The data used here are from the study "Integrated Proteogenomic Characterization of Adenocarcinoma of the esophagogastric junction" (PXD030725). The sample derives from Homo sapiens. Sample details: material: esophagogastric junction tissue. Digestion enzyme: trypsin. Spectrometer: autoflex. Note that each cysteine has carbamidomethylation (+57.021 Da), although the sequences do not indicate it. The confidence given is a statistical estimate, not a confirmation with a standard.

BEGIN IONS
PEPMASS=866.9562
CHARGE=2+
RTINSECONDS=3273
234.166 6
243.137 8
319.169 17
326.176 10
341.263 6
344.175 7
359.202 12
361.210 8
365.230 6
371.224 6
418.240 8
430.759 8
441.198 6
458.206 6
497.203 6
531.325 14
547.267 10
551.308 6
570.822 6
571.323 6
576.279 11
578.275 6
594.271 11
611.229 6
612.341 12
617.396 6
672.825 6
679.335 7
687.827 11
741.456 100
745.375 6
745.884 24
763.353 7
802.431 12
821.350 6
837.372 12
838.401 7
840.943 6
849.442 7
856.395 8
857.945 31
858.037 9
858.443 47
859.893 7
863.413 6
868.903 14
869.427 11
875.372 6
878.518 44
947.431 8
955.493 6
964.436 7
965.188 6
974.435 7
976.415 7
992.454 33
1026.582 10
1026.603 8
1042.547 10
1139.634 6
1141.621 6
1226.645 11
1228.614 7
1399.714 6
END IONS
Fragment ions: y3 (319.169), y4 (418.240), y5 (531.325), y7 (741.456), y8 (878.518), y10 (1139.634), y11 (1226.645), y13++ (745.884), y14++ (802.431), b2 (243.137), b5 (594.271), b8 (992.454), y8-H2O++ (430.759), b3-H2O (326.176), b7-H2O (837.372), b8-H2O (974.435), precursor-H2O++ (857.945), precursor-NH3++ (858.443)
Rank 1: ELTYSNFHPLLVSGR
Chance of being right: 0.99
Mods: none
Precursor mass error: +2.0 ppm
Explained intensity: 54%
Protein: Lymphocyte antigen 75 (LY75, O60449)
Residues: 1030-1044
Protein's organism: Homo sapiens